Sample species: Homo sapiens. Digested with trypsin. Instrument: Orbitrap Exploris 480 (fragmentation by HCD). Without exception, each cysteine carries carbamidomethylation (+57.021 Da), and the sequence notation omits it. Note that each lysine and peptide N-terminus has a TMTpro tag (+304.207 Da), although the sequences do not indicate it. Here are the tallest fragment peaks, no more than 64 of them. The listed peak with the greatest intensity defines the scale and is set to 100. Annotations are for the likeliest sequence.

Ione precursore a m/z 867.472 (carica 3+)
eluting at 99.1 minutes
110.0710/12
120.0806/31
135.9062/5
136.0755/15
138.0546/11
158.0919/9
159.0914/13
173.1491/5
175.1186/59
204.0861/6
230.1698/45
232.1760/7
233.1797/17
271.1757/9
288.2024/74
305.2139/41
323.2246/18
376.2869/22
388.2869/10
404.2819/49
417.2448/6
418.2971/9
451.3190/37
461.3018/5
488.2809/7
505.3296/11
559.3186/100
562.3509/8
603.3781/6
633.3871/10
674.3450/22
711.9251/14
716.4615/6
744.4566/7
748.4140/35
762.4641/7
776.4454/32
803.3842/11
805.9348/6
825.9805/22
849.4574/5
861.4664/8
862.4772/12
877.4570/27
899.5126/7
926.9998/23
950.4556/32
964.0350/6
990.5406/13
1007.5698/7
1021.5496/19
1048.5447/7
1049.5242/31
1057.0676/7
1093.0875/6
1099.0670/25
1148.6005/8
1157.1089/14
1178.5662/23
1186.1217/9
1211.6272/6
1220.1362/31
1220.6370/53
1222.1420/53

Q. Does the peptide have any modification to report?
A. No modifications to list.

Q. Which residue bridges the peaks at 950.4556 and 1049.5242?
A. The separation is 99.0686, consistent with valine (V) at residue mass 99.0684.

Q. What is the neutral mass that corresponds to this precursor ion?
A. Evaluating 3 × (m/z − 1.00728) gives 2599.394 Da.

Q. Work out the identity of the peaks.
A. 120.0806 imm F; 158.0919 y1-NH3; 175.1186 y1; 271.1757 y2-NH3; 288.2024 y2; 305.2139 tag ion; 376.2869 a1; 404.2819 b1; 417.2448 y3; 488.2809 y4; 505.3296 b2; 559.3186 y5; 562.3509 int. KE; 633.3871 b3; 674.3450 y6; 711.9251 b7^2+; 748.4140 b4; 776.4454 b8^2+; 803.3842 y7; 805.9348 y11^2+; 825.9805 b9^2+; 849.4574 a5; 861.4664 precursor-H2O^3+; 862.4772 y12^2+; 877.4570 b5; 899.5126 b10^2+; 926.9998 y13^2+; 950.4556 y8; 964.0350 b11^2+; 990.5406 b6; 1021.5496 b12^2+; 1048.5447 y15^2+; 1049.5242 y9; 1057.0676 b13^2+; 1099.0670 y16^2+; 1148.6005 b15-NH3^2+; 1157.1089 b15^2+; 1178.5662 y10

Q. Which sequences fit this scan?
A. VTQDELKEVFEDAAEIR
P(correct): 0.99